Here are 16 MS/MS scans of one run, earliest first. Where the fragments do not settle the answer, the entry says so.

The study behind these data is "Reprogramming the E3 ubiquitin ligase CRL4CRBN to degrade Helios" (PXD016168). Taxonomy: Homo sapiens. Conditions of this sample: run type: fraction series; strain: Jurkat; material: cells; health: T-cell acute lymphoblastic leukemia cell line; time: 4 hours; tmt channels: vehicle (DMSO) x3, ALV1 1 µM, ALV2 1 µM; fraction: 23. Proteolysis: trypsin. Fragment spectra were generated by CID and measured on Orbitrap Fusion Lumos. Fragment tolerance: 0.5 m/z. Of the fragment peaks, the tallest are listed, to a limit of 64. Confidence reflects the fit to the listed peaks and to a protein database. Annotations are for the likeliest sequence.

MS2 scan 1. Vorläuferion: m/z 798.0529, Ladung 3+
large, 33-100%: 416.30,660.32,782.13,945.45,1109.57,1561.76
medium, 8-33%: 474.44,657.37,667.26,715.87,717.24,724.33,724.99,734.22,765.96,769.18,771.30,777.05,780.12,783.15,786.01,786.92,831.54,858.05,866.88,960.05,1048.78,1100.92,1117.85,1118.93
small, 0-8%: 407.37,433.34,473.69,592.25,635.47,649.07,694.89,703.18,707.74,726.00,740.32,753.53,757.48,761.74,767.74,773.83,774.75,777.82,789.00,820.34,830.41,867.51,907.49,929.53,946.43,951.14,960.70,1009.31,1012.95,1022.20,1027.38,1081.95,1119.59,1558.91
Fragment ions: 831.54 y5; 782.13 y11++; 866.88 y13++; 416.30 b2; 660.32 b4; 717.24 b5; 830.41 b6; 945.45 b7; 1561.76 b12; 960.05 b13++; 1109.57 b16++; 929.53 y6-NH3; 635.47 y9-H2O++; 858.05 y13-H2O++; 951.14 b13-H2O++
Assignment: (+229.16)-GEEN(+0.98)GIDC(+57.02)NQVDK(+229.16)PSDR, 0.95
Calculated mass: 2391.1378 Da; Mass error: -0.4 ppm; Protein's organism: Homo sapiens

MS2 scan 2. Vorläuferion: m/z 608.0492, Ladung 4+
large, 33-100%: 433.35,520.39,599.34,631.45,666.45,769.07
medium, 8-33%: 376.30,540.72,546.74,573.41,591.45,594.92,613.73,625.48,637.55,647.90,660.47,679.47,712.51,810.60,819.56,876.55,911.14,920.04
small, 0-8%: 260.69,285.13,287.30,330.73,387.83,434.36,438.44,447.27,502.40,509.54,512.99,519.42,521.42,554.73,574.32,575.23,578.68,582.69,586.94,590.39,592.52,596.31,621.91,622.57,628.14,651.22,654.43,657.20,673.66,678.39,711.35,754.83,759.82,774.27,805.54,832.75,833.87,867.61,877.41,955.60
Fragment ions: 376.30 y1; 433.35 y2; 520.39 y3; 260.69 y3++; 591.45 y4; 678.39 y5; 447.27 y7++; 590.39 b10++; 647.90 b11++; 712.51 b12++; 769.07 b13++; 819.56 b14++; 546.74 b14+++; 876.55 b15++; 920.04 b16++; 613.73 b16+++; 955.60 b17++; 637.55 b17+++; 666.45 b18+++; 502.40 y3-H2O; 573.41 y4-H2O; 660.47 y5-H2O; 810.60 b14-H2O++; 911.14 b16-H2O++; 434.36 y2 isotope; 521.42 y3 isotope; 574.32 y4-H2O isotope; 592.52 y4 isotope
Assignment: HAEQERDELADEITNSASGK(+229.16), 0.99
Calculated mass: 2428.1669 Da; Mass error: +0.3 ppm; Protein's organism: Homo sapiens

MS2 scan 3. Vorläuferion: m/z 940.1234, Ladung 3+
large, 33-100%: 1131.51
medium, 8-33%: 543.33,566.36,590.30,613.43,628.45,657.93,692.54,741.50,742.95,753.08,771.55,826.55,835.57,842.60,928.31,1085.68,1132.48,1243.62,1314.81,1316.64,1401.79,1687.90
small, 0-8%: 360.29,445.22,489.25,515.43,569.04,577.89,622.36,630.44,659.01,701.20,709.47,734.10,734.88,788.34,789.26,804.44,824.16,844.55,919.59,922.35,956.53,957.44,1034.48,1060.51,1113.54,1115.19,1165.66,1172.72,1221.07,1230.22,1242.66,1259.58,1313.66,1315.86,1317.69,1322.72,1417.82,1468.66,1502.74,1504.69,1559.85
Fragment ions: 360.29 y3; 489.25 y4; 590.30 y5; 804.44 y7; 919.59 y8; 1034.48 y9; 1131.51 y10; 566.36 y10++; 1259.58 y11; 630.44 y11++; 1316.64 y12; 1417.82 y13; 709.47 y13++; 1504.69 y14; 753.08 y14++; 788.34 y15++; 824.16 y16++; 515.43 b3; 628.45 b4; 741.50 b5; 842.60 b6; 956.53 b7; 1085.68 b8; 543.33 b8++; 1172.72 b9; 1243.62 b10; 1314.81 b11; 657.93 b11++; 1401.79 b12; 1502.74 b13; 1559.85 b14; 1687.90 b15; 844.55 b15++; 1115.19 b20++; 1165.66 b21++; 1230.22 b22++; 1322.72 b24++; 1113.54 y10-H2O; 1242.66 y11-NH3; 692.54 b12-H2O++; 742.95 b13-H2O++; 771.55 b14-H2O++; 835.57 b15-H2O++; 1313.66 b24-H2O++; 1132.48 y10 isotope; 1315.86 b11 isotope; 1317.69 y12 isotope
Assignment: (+229.16)-EGVILTNESAASTGQPDN(+0.98)DVTEGQR, 0.98
Calculated mass: 2817.3467 Da; Mass error: +0.6 ppm; Protein's organism: Homo sapiens

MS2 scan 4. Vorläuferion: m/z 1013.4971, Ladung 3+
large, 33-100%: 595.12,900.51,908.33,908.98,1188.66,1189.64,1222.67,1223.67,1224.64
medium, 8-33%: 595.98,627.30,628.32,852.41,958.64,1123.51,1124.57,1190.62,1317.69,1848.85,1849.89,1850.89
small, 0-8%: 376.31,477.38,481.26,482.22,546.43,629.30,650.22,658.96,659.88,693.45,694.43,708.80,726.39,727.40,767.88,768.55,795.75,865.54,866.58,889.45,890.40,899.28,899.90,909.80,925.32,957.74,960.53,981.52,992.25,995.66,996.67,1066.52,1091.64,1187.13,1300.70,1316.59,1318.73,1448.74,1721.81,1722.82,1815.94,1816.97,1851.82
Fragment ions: 376.31 y1; 477.38 y2; 693.45 y4; 865.54 y6; 1091.64 y8; 546.43 y8++; 1188.66 y9; 595.12 y9++; 1316.59 y10; 658.96 y10++; 908.33 y15++; 957.74 y16++; 889.45 b6; 1123.51 b8; 1222.67 b9; 767.88 b12++; 1848.85 b15; 866.58 y6 isotope
Assignment: (+229.16)-SEGQEESFVPQSSVQPPEGDSETK(+229.16) as its M+2 isotope, 0.90 or (+229.16)-SEGQEESFVPQ(+0.98)SSVQPPEGDSETK(+229.16) as its M+1 isotope, 0.05
Either deamidation, or the instrument picked a heavier isotope.
Calculated mass: 3035.4613 Da; Protein's organism: Homo sapiens

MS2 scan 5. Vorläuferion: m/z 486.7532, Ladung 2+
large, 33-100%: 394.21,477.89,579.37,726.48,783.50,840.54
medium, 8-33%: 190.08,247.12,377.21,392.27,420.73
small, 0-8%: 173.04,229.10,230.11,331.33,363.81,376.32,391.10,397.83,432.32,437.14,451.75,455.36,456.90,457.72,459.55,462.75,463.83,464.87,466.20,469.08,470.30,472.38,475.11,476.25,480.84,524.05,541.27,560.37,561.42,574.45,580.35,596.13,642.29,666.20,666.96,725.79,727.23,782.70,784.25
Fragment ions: 190.08 y2; 247.12 y3; 394.21 y4; 541.27 y5; 432.32 b2; 579.37 b3; 726.48 b4; 783.50 b5; 840.54 b6; 173.04 y2-NH3; 229.10 y3-H2O; 230.11 y3-NH3; 377.21 y4-NH3; 477.89 precursor-H2O++; 580.35 b3 isotope
Assignment: (+229.16)-TTFFGGN, 0.99
Calculated mass: 971.4915 Da; Mass error: +0.3 ppm; Protein's organism: Homo sapiens; Peptide ends: one end was not made by the enzyme

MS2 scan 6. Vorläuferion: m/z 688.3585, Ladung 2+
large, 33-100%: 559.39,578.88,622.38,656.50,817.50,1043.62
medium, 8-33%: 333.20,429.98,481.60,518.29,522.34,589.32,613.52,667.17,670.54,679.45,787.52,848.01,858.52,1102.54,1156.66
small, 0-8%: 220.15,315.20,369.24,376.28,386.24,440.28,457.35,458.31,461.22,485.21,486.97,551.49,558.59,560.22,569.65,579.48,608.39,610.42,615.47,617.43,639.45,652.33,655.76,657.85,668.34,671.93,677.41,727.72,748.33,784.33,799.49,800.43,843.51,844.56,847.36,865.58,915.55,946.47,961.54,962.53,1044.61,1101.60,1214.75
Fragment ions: 220.15 y2; 333.20 y3; 461.22 y4; 518.29 y5; 589.32 y6; 817.50 y8; 946.47 y9; 559.39 b3; 656.50 b4; 787.52 b5; 858.52 b6; 915.55 b7; 1043.62 b8; 1156.66 b9; 315.20 y3-H2O; 799.49 y8-H2O; 639.45 b4-NH3; 679.45 precursor-H2O++; 560.22 b3 isotope; 1044.61 b8 isotope
Assignment: (+229.16)-SLEPMAGQLSN, 0.99
Calculated mass: 1374.7016 Da; Mass error: +0.6 ppm; Protein's organism: Homo sapiens; Peptide ends: one end was not made by the enzyme

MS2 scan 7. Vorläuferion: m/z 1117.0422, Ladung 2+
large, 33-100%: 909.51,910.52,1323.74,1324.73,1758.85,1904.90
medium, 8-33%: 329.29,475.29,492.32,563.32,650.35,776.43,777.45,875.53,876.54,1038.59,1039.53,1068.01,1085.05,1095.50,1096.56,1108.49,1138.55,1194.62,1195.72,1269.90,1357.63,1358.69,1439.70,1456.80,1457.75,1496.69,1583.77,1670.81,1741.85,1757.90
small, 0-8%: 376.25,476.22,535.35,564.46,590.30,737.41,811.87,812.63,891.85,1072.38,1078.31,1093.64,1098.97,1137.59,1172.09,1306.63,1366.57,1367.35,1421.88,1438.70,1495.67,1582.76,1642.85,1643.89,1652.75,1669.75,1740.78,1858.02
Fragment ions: 376.25 y3; 475.29 y4; 590.30 y5; 875.53 y7; 1038.59 y8; 1137.59 y9; 1323.74 y11; 1495.67 y13; 1582.76 y14; 1669.75 y15; 1740.78 y16; 329.29 b1; 492.32 b2; 563.32 b3; 650.35 b4; 737.41 b5; 909.51 b7; 1095.50 b9; 1194.62 b10; 1357.63 b11; 1456.80 b12; 1642.85 b13; 1757.90 b14; 1306.63 y11-NH3; 1652.75 y15-NH3; 777.45 b6-NH3; 1439.70 b12-NH3; 535.35 a3; 776.43 y6 or b6-H2O; 476.22 y4 isotope; 564.46 b3 isotope; 910.52 b7 isotope; 1096.56 b9 isotope; 1358.69 b11 isotope; 1457.75 b12 isotope; 1643.89 b13 isotope
Assignment: (+229.16)-VYASSGDGEVYVWDVNSR as its M+1 isotope, 0.98
Calculated mass: 2231.0698 Da; Protein's organism: Homo sapiens

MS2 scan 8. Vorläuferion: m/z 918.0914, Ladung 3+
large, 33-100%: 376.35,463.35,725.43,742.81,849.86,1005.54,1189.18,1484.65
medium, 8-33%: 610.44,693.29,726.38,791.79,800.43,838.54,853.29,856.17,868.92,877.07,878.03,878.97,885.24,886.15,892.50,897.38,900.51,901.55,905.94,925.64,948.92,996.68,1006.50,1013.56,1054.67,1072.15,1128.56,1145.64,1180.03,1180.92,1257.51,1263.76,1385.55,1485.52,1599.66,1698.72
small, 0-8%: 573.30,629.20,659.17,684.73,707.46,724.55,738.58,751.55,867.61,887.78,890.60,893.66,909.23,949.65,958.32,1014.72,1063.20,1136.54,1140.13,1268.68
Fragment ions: 376.35 y1; 463.35 y2; 610.44 y3; 725.43 y4; 838.54 y5; 925.64 y6; 1054.67 y7; 1268.68 y9; 877.07 y13++; 1128.56 b8; 1257.51 b9; 1385.55 b10; 1484.65 b11; 742.81 b11++; 1599.66 b12; 800.43 b12++; 1698.72 b13; 849.86 b13++; 1072.15 b17++; 1145.64 b18++; 1189.18 b19++; 707.46 y4-H2O; 751.55 b12-H3PO4++; 909.23 b15-H3PO4++; 948.92 b15-H2O++; 1005.54 b16-H2O++; 1063.20 b17-H2O++; 1140.13 b19-H3PO4++; 1180.03 b19-H2O++; 693.29 b4-H2O or b10++; 726.38 y4 isotope; 1485.52 b11 isotope
Assignment: (+229.16)-GQES(+79.97)SSDQEQVDVESIDFSK(+229.16), 0.50 or (+229.16)-GQESS(+79.97)SDQEQVDVESIDFSK(+229.16), 0.25 or (+229.16)-GQESSS(+79.97)DQEQVDVESIDFSK(+229.16), 0.20
Localization is not certain.
Protein's organism: Homo sapiens

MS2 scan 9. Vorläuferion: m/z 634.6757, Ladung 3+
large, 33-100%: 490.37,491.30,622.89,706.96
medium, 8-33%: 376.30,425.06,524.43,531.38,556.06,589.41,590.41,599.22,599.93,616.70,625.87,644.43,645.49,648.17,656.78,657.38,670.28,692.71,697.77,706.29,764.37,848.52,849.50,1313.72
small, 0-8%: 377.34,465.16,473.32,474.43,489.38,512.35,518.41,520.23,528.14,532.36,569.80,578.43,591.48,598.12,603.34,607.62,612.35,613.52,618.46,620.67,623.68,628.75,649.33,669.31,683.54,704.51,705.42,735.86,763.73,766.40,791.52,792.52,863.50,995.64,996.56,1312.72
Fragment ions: 376.30 y1; 490.37 y2; 589.41 y3; 704.51 y4; 791.52 y5; 531.38 b3; 644.43 b4; 848.52 b6; 425.06 b6++; 995.64 b7; 556.06 b8++; 599.22 b9++; 1312.72 b10; 656.78 b10++; 706.29 b11++; 473.32 y2-NH3; 683.54 b5-H2O; 489.38 b7-H2O++; 377.34 y1 isotope; 491.30 y2 isotope; 532.36 b3 isotope; 645.49 b4 isotope; 792.52 y5 isotope
Assignment: (+229.16)-TSLIGM(+15.99)FDSDVNK(+229.16) as its M+1 isotope, 0.99
Calculated mass: 1900.0018 Da; Protein's organism: Homo sapiens

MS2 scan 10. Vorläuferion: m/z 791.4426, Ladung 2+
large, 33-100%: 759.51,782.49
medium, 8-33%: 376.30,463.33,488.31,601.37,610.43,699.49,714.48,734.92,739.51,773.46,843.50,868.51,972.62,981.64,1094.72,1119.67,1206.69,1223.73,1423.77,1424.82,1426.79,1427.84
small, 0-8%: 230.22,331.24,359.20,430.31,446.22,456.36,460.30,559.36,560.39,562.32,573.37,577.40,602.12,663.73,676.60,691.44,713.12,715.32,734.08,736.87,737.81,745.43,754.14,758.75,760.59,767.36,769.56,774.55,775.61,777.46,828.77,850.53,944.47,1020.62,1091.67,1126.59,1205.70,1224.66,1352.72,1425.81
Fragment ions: 376.30 y1; 463.33 y2; 610.43 y3; 739.51 y4; 868.51 y5; 981.64 y6; 1094.72 y7; 1223.73 y8; 359.20 b1; 488.31 b2; 601.37 b3; 714.48 b4; 843.50 b5; 972.62 b6; 1119.67 b7; 1206.69 b8; 850.53 y5-H2O; 1205.70 y8-H2O; 331.24 a1; 460.30 a2; 573.37 a3; 1091.67 a7; 782.49 precursor-H2O++; 715.32 b4 isotope; 1224.66 y8 isotope
Assignment: (+229.16)-EQ(+0.98)ILEEFSK(+229.16), 0.99
Calculated mass: 1580.8703 Da; Mass error: +0.2 ppm; Protein's organism: Homo sapiens

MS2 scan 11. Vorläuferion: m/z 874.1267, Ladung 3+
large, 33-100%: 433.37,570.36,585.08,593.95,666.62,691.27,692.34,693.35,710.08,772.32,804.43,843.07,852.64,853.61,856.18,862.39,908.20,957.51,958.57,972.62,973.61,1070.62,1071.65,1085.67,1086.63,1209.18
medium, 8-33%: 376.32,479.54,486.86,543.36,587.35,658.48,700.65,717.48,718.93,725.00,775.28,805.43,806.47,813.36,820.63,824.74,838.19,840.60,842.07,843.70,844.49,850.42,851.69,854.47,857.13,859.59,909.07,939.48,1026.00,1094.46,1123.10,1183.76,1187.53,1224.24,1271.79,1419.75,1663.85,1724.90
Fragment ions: 376.32 y1; 433.37 y2; 570.36 y3; 813.36 y5; 957.51 y7; 479.54 y7++; 1070.62 y8; 1183.76 y9; 717.48 y11++; 824.74 y13++; 587.35 b3; 658.48 b4; 772.32 b5; 843.70 b6; 972.62 b7; 486.86 b7++; 1085.67 b8; 543.36 b8++; 718.93 b11++; 775.28 b12++; 1026.00 b17++; 1094.46 b18++; 939.48 y7-H2O; 666.62 b10-H2O++; 1419.75 b11-NH3; 710.08 b11-H2O++; 958.57 y7 isotope; 973.61 b7 isotope; 1071.65 y8 isotope; 1086.63 b8 isotope
Assignment: (+229.16)-DIEANAEITYSIISGNEHGK(+229.16) as its M+1 isotope, 0.85 or (+229.16)-DIEAN(+0.98)AEITYSIISGNEHGK(+229.16), 0.05
Either deamidation, or the instrument picked a heavier isotope.
Calculated mass: 2618.3594 Da; Protein's organism: Homo sapiens

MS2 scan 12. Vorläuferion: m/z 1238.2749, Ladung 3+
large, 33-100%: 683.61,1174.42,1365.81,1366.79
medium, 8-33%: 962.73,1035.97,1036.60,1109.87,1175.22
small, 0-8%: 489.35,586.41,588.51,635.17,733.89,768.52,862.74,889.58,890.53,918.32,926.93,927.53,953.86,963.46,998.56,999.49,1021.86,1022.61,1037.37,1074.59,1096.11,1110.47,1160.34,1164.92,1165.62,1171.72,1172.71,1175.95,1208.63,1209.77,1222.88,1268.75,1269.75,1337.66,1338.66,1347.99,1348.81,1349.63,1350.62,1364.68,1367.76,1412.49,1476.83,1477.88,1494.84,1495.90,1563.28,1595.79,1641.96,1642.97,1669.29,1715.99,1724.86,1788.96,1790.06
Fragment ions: 588.51 y3; 889.58 y6; 1171.72 y9; 586.41 y9++; 1268.75 y10; 1365.81 y11; 683.61 y11++; 1494.84 y12; 1641.96 y13; 1788.96 y14; 998.56 b7; 1208.63 b9; 1337.66 b10; 1595.79 b12; 926.93 b14++; 962.73 b15++; 1035.97 b16++; 1109.87 b17++; 1174.42 b18++; 1222.88 b19++; 1412.49 b23++; 1476.83 y12-H2O; 890.53 y6 isotope; 999.49 b7 isotope; 1172.71 y9 isotope; 1209.77 b9 isotope; 1269.75 y10 isotope; 1338.66 b10 isotope; 1366.79 y11 isotope; 1477.88 y12-H2O isotope; 1495.90 y12 isotope; 1642.97 y13 isotope
Assignment: (+229.16)-TAHNDTEPIEEEQEAFFEPPPGQGEDVLK(+229.16) as its M+1 isotope, 0.55 or (+229.16)-TAHNDTEPIEEEQ(+0.98)EAFFEPPPGQGEDVLK(+229.16), 0.40
Either deamidation, or the instrument picked a heavier isotope.
Protein's organism: Homo sapiens

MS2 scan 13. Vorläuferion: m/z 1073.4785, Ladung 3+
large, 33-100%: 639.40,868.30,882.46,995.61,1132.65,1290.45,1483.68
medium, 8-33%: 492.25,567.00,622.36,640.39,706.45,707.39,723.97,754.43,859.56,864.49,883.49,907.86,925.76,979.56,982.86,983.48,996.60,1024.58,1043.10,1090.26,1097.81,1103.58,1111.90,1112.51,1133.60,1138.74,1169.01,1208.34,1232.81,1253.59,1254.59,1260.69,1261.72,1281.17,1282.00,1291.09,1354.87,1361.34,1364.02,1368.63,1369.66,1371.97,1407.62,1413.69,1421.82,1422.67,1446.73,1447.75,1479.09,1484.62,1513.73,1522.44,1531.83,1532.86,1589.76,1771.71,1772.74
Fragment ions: 639.40 y5; 754.43 y6; 882.46 y7; 995.61 y8; 1132.65 y9; 567.00 y9++; 1260.69 y10; 1446.73 y11; 723.97 y11++; 868.30 y13++; 925.76 y14++; 983.48 y15++; 1364.02 y22++; 1421.82 y23++; 492.25 b2; 706.45 b4; 864.49 b6; 1024.58 b7; 1253.59 b9; 1368.63 b10; 1483.68 b11; 1772.74 b13; 1112.51 b16++; 1290.45 b19++; 1371.97 b20++; 1479.09 b22++; 622.36 y5-NH3; 859.56 y13-H2O++; 1103.58 b16-H2O++; 1513.73 b23-H2O++; 1169.01 b17++ or y18-H2O++; 640.39 y5 isotope; 707.39 b4 isotope; 883.49 y7 isotope; 1133.60 y9 isotope; 1254.59 b9 isotope; 1261.72 y10 isotope; 1369.66 b10 isotope; 1484.62 b11 isotope
Assignment: (+229.16)-FDLTGTC(+57.02)NDDDC(+57.02)Q(+0.98)WQHIQDYTLSR, 0.40 or (+229.16)-FDLTGTC(+57.02)NDDDC(+57.02)QWQHIQDYTLSR as its M+1 isotope, 0.30 or (+229.16)-FDLTGTC(+57.02)NDDDC(+57.02)QWQ(+0.98)HIQDYTLSR, 0.15 or (+229.16)-FDLTGTC(+57.02)NDDDC(+57.02)QWQHIQ(+0.98)DYTLSR, 0.05
Either deamidation, or the instrument picked a heavier isotope.
Protein's organism: Homo sapiens

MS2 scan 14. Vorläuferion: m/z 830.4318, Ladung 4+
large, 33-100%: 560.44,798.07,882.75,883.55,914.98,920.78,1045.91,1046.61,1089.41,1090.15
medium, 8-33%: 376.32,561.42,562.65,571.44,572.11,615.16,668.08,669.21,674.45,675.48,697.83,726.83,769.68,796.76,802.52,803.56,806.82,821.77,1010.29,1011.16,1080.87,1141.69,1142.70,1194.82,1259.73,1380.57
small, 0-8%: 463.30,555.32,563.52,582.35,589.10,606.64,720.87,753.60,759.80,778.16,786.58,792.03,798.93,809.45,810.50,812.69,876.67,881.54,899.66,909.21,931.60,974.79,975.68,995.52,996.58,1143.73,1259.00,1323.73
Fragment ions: 376.32 y1; 463.30 y2; 560.44 y3; 674.45 y4; 802.52 y5; 931.60 y6; 1141.69 y8; 571.44 y8++; 615.16 y9++; 778.16 y13++; 821.77 y21+++; 882.75 b13++; 1010.29 b16++; 1045.91 b17++; 1089.41 b18++; 561.42 y3 isotope; 675.48 y4 isotope; 803.56 y5 isotope
Assignment: (+229.16)-LPQWTHPNSMDNLPSAASPLEQNPSK(+229.16) as its M+1 isotope, 0.75 or (+229.16)-LPQ(+0.98)WTHPNSMDNLPSAASPLEQNPSK(+229.16), 0.15 or (+229.16)-LPQWTHPN(+0.98)SMDNLPSAASPLEQNPSK(+229.16), 0.05
Either deamidation, or the instrument picked a heavier isotope.
Protein's organism: Homo sapiens

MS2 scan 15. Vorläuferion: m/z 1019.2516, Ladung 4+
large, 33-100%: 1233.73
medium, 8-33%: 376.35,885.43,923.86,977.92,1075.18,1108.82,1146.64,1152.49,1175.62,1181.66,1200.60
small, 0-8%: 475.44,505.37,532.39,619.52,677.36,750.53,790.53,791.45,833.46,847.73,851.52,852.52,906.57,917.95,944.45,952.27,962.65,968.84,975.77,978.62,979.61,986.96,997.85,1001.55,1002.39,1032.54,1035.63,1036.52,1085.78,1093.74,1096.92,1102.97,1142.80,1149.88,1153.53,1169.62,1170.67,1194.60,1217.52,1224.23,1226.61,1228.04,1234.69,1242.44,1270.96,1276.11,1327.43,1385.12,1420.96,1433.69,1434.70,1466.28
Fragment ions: 376.35 y1; 475.44 y2; 532.39 y3; 619.52 y4; 979.61 y7; 1142.80 y8; 1085.78 b18++; 1327.43 b22++; 885.43 b22+++; 923.86 b23+++; 1466.28 b24++; 977.92 b24+++; 1152.49 b28+++; 1181.66 b29+++; 1200.60 b30+++; 1233.73 b31+++; 1075.18 y25+++ or b26+++; 1108.82 y26+++ or b27+++; 1146.64 b28-H2O+++ or b28-NH3+++; 1175.62 b29-H2O+++ or b29-NH3+++
Assignment: (+229.16)-AVAAAHTFFVGNPEHMEMQQNLDYYQTMSGVK(+229.16) as its M+1 isotope, 0.85
Calculated mass: 4071.9687 Da; Protein's organism: Homo sapiens

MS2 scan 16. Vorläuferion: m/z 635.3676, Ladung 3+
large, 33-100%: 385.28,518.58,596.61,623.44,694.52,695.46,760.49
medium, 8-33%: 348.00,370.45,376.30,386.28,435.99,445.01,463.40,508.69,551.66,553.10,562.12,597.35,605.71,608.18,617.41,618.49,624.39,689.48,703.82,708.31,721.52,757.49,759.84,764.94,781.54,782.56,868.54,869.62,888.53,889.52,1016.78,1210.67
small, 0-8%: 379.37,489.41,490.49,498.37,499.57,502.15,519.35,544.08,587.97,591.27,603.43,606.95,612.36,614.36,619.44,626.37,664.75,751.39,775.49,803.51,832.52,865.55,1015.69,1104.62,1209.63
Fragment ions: 385.28 y3; 498.37 y4; 597.35 y5; 694.52 y6; 348.00 y6++; 781.54 y7; 868.54 y8; 1015.69 y9; 508.69 y9++; 775.49 b6; 888.53 b7; 518.58 b8++; 562.12 b9++; 1209.63 b10; 605.71 b10++; 703.82 b12++; 759.84 b13++; 1104.62 b9-H2O; 596.61 b10-H2O++; 386.28 y3 isotope
Assignment: (+229.16)-SGLNSSLFSSPVIPIR as its M+1 isotope, 0.98
Calculated mass: 1902.0778 Da; Protein's organism: Homo sapiens